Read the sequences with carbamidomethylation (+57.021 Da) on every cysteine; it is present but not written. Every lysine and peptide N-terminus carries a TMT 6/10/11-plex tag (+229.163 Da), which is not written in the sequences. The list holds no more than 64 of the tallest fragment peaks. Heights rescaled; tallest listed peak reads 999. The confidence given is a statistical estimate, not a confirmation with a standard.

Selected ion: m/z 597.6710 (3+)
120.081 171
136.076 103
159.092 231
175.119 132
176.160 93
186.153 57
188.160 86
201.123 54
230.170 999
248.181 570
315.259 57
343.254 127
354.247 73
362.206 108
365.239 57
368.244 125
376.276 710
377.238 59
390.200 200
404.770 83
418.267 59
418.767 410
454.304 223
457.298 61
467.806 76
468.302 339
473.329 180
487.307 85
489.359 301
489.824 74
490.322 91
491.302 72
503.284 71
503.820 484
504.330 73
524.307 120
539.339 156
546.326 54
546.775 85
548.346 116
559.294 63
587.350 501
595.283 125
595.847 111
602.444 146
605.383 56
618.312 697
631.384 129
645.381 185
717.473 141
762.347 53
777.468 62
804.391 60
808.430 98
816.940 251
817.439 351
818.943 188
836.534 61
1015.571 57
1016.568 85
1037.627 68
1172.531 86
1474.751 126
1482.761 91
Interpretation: CLDWNRDILK
Estimated probability: 99%
Close rivals: none close
Modified residues: only the fixed ones
Formula: C74[13C]8H133N19[15N]2O21S
Calculated mass: 1789.9915 Da
Mass error: -0.2 ppm
Matched intensity: 40%
Protein: Protein-arginine deiminase type-2 (PADI2, Q9Y2J8)
Location: 547-556
Order taken from the database: N5-R6
Explained peaks: 376.28 = y1, 489.36 = y2, 602.44 = y3, 717.47 = y4, 587.35 = y7²⁺, 390.20 = b1, 503.28 = b2, 618.31 = b3, 804.39 = b4, 595.28 = b7²⁺, 1172.53 = b7-NH3, 362.21 = a1, 159.09 = W immonium, 230.17 = tag ion

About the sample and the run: Source organism: Homo sapiens. Sample details: material: lung tissue; clinical group: never-smoker lung adenocarcinoma without EGFR or ALK alteration; extract: tryptic peptides, high-pH reversed-phase fraction, global proteome; fraction: 9. The digest was prepared with trypsin. Acquired on Q Exactive with HCD.